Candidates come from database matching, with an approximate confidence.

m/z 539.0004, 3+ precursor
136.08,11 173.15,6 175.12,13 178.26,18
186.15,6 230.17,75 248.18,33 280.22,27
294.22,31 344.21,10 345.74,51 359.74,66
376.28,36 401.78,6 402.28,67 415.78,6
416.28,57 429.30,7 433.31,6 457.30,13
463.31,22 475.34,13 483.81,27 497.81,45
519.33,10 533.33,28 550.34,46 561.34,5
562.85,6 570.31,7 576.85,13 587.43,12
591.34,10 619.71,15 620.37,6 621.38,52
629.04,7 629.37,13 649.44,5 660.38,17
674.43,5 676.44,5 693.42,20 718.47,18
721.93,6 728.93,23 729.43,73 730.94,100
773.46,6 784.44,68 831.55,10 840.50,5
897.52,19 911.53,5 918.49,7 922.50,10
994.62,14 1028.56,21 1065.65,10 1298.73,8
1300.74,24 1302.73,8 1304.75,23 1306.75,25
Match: [TMT6plex]-K[TMT6plex]MIYASSK[TMT6plex]
How sure: 0.99
Also possible: none found
PTMs: a TMT 6/10/11-plex tag on the N-terminus, a TMT 6/10/11-plex tag on K1 and a TMT 6/10/11-plex tag on K8; Matched intensity: 46%; Cleavages seen: 7 of 7; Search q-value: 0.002; Precursor neutral mass: 1613.979 Da
Ions assigned: [(376.28, "y1+"), (463.31, "y2+"), (550.34, "y3+"), (621.38, "y4+"), (784.44, "y5+"), (897.52, "y6+"), (1028.56, "y7+"), (587.43, "b1+"), (294.22, "b1++"), (718.47, "b2+"), (359.74, "b2++"), (831.55, "b3+"), (416.28, "b3++"), (994.62, "b4+"), (497.81, "b4++"), (1065.65, "b5+"), (533.33, "b5++"), (576.85, "b6++"), (620.37, "b7++"), (136.08, "Imm-Y"), (230.17, "tag ion")]

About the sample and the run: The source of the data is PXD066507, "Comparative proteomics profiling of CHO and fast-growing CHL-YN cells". The biological material was derived from Cricetulus griseus. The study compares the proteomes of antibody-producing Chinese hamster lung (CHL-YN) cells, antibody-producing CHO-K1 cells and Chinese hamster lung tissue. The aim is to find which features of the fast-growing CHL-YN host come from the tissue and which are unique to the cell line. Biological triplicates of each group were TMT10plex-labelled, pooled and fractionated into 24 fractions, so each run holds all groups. The sample: tmt channels: CHO-K1-IgG cells, CHL-YN-IgG cells, lung tissue (triplicates); fraction: 23. Proteins were proteolysed with trypsin. Acquisition details: instrument Orbitrap Fusion Lumos, fragmentation HCD.